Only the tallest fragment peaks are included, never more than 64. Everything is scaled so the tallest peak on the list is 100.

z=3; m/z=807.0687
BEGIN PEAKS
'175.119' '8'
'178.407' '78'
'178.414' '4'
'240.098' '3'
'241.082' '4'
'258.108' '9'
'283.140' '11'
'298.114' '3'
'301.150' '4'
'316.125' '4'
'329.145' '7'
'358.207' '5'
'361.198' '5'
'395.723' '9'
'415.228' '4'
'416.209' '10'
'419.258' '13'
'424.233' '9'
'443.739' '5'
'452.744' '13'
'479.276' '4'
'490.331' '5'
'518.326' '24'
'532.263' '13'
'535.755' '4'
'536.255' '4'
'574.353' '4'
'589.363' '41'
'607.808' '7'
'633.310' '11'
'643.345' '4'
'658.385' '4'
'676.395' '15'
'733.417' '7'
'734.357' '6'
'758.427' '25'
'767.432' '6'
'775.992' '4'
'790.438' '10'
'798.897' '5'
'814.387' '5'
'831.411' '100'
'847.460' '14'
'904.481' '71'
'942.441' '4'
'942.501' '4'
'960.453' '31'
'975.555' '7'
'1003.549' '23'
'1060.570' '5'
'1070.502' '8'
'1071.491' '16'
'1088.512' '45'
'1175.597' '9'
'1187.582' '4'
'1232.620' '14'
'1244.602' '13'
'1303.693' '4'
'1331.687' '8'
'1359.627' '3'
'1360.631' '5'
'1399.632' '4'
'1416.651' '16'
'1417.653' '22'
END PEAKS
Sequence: [TMTpro]-NVASGGGGVGDGVQEPTTGNWR, probability 99%
Modifications: a TMTpro tag on the N-terminus
Chemical formula: C95[13C]7H160N30[15N]2O36
Precursor error: -0.2 ppm
Share of listed intensity explained: 75%
Protein: Dynamin-1-like protein (DNM1L, O00429)
Species: Homo sapiens
Neutral mass: 2418.184 Da
Annotation: y1 at 175.119 | QE-18 internal at 240.098 | QE internal at 258.108 | GVGD internal at 329.145 | y2 at 361.198 | y7^2+ at 416.209 | b1 at 419.258 | a2 at 490.331 | b2 at 518.326 | y4 at 532.263 | y9-18^2+ at 535.755 | y9-18^2+ isotope at 536.255 | b3 at 589.363 | y5 at 633.310 | b4-18 at 658.385 | b4 at 676.395 | b5 at 733.417 | y6 at 734.357 | b6 at 790.438 | y7-17 at 814.387 | y7 at 831.411 | b7 at 847.460 | b8 at 904.481 | y8-18 at 942.441 | y8 at 960.453 | a9 at 975.555 | b9 at 1003.549 | b10 at 1060.570 | y9-18 at 1070.502 | y9-17 at 1071.491 | y9 at 1088.512 | b11 at 1175.597 | y10 at 1187.582 | b12 at 1232.620 | y11 at 1244.602 | a13 at 1303.693 | b13 at 1331.687 | y12 at 1359.627 | y12 isotope at 1360.631 | y13-17 at 1399.632 | y13 at 1416.651 | y13 isotope at 1417.653

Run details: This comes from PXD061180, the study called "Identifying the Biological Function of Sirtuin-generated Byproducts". The sample originates from Homo sapiens. Proteolysis was carried out with trypsin. Mass spectrometer Orbitrap Fusion Lumos, fragmentation HCD.